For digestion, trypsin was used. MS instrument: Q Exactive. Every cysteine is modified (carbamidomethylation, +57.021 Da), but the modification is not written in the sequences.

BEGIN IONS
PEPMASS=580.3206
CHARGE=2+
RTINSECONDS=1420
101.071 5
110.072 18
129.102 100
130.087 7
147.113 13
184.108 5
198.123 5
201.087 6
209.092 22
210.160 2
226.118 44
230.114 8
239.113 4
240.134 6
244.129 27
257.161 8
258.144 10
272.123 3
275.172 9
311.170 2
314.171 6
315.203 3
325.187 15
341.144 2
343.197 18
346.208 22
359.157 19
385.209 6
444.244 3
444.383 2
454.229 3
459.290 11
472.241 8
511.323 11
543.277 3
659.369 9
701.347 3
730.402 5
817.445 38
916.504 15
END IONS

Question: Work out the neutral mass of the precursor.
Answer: The expression (m/z − 1.00728) × 2 evaluates to 1158.627 Da.

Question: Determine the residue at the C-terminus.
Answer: That is lysine (K).

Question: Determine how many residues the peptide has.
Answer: 11 residues long.

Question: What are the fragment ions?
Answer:
147.113  y1
275.172  y2
346.208  y3
459.290  y4
659.369  y6
730.402  y7
817.445  y8
916.504  y9
244.129  b2
343.197  b3
701.347  b7
129.102  y1-H2O
130.087  y1-NH3
257.161  y2-H2O
258.144  y2-NH3
226.118  b2-H2O
325.187  b3-H2O
315.203  a3
201.087  int. AE
230.114  int. SAA
272.123  int. AAE
314.171  int. AEI
359.157  int. SAAE
385.209  int. AAEI
101.071  imm Q

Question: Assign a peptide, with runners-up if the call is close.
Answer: DKVSAAEIAQK [99%]

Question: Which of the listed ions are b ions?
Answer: b2, b3 and b7.

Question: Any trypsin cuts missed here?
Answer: 1 left uncut: after K2.

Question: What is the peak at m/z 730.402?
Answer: Ion: y7. m/z: 730.402. Corresponds to the last 7 residues (AAEIAQK), charge 1+.